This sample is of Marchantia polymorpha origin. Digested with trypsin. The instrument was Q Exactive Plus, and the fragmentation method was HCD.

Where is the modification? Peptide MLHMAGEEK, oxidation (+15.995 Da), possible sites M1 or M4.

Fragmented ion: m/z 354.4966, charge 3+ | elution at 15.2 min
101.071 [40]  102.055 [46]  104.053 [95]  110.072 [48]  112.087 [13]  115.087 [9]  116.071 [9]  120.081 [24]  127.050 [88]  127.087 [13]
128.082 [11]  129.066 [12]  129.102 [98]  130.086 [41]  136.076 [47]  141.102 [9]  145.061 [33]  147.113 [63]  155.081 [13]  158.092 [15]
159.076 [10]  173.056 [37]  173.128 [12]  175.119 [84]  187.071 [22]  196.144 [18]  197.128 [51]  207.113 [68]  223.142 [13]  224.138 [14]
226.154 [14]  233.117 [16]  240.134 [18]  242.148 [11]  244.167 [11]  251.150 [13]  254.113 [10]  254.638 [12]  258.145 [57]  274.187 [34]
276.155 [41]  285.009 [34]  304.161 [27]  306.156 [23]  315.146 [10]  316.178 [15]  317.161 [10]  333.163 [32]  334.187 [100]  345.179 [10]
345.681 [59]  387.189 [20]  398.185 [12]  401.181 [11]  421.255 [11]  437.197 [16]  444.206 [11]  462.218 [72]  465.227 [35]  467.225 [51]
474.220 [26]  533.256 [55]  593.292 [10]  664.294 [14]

Site assignment: M1 (M[+15.9949]LHMAGEEK). Modification at M1 explains b3 at 398.185, y7++ at 401.181 and y6 at 664.294; modification at M4 does not.

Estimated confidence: 99%
Peak identities: 147.113: y1 | 276.155: y2 | 462.218: y4 | 533.256: y5 | 664.294: y6 | 401.181: y7++ | 398.185: b3 | 129.102: y1-H2O | 130.086: y1-NH3 | 258.145: y2-H2O | 387.189: y3-H2O | 444.206: y4-H2O | 197.128: b2-CH4SO | 334.187: b3-CH4SO | 465.227: b4-CH4SO | 333.163: parent-CH4SO+++ | 102.055: immonium E | 104.053: immonium M | 110.072: immonium H